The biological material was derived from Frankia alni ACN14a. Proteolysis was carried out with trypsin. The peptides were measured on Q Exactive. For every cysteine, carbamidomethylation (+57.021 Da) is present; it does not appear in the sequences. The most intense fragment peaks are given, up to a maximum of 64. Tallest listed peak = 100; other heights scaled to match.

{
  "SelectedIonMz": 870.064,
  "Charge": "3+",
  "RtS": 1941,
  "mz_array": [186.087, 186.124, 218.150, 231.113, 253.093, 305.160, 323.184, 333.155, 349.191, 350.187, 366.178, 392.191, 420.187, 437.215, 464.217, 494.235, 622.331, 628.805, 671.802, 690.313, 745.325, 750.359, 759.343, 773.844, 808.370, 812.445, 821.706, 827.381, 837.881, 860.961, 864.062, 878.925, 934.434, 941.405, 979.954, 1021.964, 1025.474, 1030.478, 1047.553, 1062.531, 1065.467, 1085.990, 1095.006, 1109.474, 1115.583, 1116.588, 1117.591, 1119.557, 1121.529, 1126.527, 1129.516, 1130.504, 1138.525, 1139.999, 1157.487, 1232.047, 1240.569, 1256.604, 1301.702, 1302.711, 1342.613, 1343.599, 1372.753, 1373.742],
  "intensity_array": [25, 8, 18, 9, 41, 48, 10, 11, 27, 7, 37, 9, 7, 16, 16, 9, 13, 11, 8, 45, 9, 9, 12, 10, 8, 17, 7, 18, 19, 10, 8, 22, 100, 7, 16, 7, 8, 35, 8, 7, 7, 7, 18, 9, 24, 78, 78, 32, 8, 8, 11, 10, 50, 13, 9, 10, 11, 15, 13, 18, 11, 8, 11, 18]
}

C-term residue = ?
K, lysine.

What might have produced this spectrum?
GAGFSETSDKEGWHGKPFPEDMAK, 0.99

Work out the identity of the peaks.
218.150: y(2); 349.191: y(3); 464.217: y(4); 690.313: y(6); 934.434: y(8); 1062.531: y(9); 1119.557: y(10); 1256.604: y(11); 628.805: y(11)^2; 750.359: y(13)^2; 878.925: y(15)^2; 979.954: y(17)^2; 1030.478: y(18)^2; 1095.006: y(19)^2; 1138.525: y(20)^2; 808.370: y(21)^3; 1240.569: y(22)^2; 827.381: y(22)^3; 186.087: b(3); 333.155: b(4); 420.187: b(5); 1109.474: b(11); 745.325: b(14)^2; 837.881: b(16)^2; 1130.504: b(21)^2; 1021.964: y(18)-NH3^2; 1085.990: y(19)-H2O^2; 1129.516: y(20)-H2O^2; 1232.047: y(22)-NH3^2; 305.160: a(4); 392.191: a(5); 864.062: precursor-H2O^3; 186.124: GK internal; 323.184: HGK internal